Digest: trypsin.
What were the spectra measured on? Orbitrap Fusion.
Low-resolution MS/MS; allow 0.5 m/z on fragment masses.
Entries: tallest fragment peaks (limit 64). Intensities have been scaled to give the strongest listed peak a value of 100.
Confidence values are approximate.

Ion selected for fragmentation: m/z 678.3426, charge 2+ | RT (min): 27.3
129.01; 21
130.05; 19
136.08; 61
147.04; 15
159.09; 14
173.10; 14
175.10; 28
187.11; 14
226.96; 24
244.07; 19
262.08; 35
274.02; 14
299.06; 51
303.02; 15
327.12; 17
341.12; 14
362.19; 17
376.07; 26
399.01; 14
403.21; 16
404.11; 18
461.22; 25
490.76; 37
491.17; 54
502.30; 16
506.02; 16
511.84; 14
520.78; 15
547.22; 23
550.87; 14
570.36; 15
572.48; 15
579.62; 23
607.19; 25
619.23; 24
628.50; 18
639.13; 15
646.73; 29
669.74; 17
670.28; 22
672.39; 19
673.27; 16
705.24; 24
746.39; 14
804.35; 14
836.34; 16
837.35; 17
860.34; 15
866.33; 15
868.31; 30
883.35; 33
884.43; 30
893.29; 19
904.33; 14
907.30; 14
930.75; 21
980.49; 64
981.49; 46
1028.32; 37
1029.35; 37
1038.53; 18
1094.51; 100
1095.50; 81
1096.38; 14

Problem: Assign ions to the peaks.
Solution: 175.10 (y1) | 403.21 (y3) | 502.30 (y4) | 672.39 (y6) | 883.35 (y8) | 980.49 (y9) | 491.17 (y9 2+) | 1094.51 (y11) | 262.08 (b2) | 376.07 (b4) | 244.07 (b2-H2O) | 836.34 (b9-H2O) | 837.35 (b9-NH3) | 981.49 (y9 M+1) | 1095.50 (y11 M+1)

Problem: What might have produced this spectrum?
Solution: TC(+57.02)GGPPNGIVVER (prob. 99%)

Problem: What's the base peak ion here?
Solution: Peak at m/z 1094.51, assigned y11: the last 11 residues (GGPPNGIVVER), charge 1+.

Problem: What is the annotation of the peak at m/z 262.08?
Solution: m/z 262.08 is labelled b2, which refers to the first 2 residues (TC), charge 1+.